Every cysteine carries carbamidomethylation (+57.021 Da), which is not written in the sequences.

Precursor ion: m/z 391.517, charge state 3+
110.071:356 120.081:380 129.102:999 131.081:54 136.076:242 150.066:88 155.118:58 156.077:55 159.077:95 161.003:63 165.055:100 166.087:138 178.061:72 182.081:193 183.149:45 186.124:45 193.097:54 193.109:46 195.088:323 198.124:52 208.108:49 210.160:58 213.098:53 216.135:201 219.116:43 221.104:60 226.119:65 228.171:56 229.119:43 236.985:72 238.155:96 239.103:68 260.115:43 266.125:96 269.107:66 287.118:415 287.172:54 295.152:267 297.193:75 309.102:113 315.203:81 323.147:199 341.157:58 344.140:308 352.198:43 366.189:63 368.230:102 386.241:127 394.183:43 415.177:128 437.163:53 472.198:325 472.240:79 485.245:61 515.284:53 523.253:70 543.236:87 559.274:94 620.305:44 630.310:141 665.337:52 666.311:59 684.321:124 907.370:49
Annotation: 287.118 = y2 +HM; 344.140 = y3 +G; 415.177 = y4 +A; 472.198 = y5 +G; 543.236 = y6 +A; 159.077 = b2 +AS; 287.172 = b3 +K; 386.241 = b4 +V; 515.284 = b5 +E; 630.310 = b6 +D; 269.107 = y2-H2O; 368.230 = b4-H2O; 684.321 = b7-NH3; 131.081 = a2; 266.125 = internal-AGH; 297.193 = internal-SKV-H2O; 315.203 = internal-SKV; 323.147 = internal-GAGH; 472.240 = internal-KVED; 110.071 = immonium H
Putative IDs:
#1 ASKVEDAGAGHM: 99%
Modifications: none; Molecular formula: C47H77N15O18S; Matched intensity: 38%; Cleavages seen: 9 of 11; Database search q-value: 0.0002; From protein: Electron transfer flavoprotein subunit beta (etfb-1, Q9TXI4); Position in protein: 147-158; Cleavage: one end was not made by the enzyme; Stretches of unproven order: A1-S2, H11-M12

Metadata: This sample is of Caenorhabditis elegans origin. Sample details: strain: syp-4::ha(ie29); gfp::cosa-1(meIs8); genotype: HA-tagged SYP-4, GFP-tagged COSA-1; material: meiotic nuclei from germline; time: young adult (48 hours after L1); medium: peptone-enriched nematode growth medium with E. coli OP50; treatment: bait: anti-HA antibody (SYP-4::HA); extract: anti-HA immunoprecipitation, in-gel digestion. Protein cleavage by chymotrypsin.